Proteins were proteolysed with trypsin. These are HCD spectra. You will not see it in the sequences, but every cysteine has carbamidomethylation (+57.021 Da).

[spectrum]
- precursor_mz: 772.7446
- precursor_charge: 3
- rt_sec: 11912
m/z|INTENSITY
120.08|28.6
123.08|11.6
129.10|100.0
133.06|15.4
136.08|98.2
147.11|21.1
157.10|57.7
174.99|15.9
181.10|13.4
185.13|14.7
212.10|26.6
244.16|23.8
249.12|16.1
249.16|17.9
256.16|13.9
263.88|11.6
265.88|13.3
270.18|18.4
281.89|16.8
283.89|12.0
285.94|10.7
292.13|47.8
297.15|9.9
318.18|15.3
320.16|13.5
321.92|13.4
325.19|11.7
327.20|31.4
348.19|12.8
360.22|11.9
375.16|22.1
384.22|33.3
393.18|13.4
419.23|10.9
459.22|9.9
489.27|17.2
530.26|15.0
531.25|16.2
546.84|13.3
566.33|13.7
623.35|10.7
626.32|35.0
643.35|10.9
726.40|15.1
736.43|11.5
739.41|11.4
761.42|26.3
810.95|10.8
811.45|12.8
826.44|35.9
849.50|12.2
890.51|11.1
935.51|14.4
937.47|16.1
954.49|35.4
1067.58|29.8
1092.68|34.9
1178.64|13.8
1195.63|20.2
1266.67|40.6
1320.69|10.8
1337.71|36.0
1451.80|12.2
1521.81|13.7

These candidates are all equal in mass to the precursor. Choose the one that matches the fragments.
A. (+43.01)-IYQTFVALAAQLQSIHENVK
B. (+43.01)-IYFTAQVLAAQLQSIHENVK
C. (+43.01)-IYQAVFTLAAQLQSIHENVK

Answer: A
Match counts for b and y ions: 15 for A, 13 for B and 13 for C.

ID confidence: secure, 99%
Annotated peaks: 120.08 -> imm(F) | 129.10 -> a1 | 136.08 -> imm(Y) | 147.11 -> y1 | 157.10 -> b1 | 185.13 -> int(AL) | 249.12 -> int(TF) | 256.16 -> int(ALA) | 292.13 -> int(YQ) | 318.18 -> int(FVA) | 320.16 -> b2 | 327.20 -> int(ALAA) | 348.19 -> int(TFV) | 360.22 -> y3 | 375.16 -> int(YQT-H2O) | 384.22 -> int(LAAQ) | 393.18 -> int(YQT) | 419.23 -> int(TFVA) | 489.27 -> y4 | 531.25 -> b4-H2O | 626.32 -> y5 | 739.41 -> y6 | 761.42 -> y14++ | 810.95 -> y15++ | 811.45 -> y15++ M+1 | 826.44 -> y7 | 937.47 -> y8-NH3 | 954.49 -> y8 | 1067.58 -> y9 | 1195.63 -> y10 | 1266.67 -> y11 | 1320.69 -> y12-NH3 | 1337.71 -> y12